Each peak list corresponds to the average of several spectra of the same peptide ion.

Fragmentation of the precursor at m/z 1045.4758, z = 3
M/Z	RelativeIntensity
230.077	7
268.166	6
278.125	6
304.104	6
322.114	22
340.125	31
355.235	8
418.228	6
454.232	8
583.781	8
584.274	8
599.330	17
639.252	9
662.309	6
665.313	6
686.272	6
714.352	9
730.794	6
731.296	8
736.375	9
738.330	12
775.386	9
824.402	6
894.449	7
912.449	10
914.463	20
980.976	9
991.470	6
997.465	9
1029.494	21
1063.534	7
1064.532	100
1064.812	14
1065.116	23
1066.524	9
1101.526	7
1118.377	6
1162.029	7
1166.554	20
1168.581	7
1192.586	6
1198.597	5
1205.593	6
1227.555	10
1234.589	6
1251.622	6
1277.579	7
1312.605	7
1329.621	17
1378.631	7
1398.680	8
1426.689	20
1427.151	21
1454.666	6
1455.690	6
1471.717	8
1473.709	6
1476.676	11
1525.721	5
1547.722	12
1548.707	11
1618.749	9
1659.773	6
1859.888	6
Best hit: DSHPMAVMC[Dioxidation]GITGALAAFYHDSLDVNNPR (prob. 0.80) / DSHPMAVM[Dioxidation]CGITGALAAFYHDSLDVNNPR (prob. 0.20)
Localization is not certain.
From protein: Citrate synthase (gltA, P0ABH7)
Residues: 128-156
Taxon: Escherichia coli
Matched peaks (first sequence): 340.125 b3, 322.114 b3-H2O, 1029.494 y9, 914.463 y8, 1166.554 y10, 599.330 y5, 1329.621 y11, 1547.722 y13, 738.330 b7, 1548.707 y13 M+1, 1476.676 y12, 980.976 y18^2, 714.352 y6, 1618.749 y14, 639.252 b6, 583.781 y10^2, 584.274 y10^2 M+1, 1312.605 y11-NH3, 665.313 y11^2, 1859.888 y17

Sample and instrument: Origin (species): Escherichia coli. The spectra were recorded with HCD fragmentation.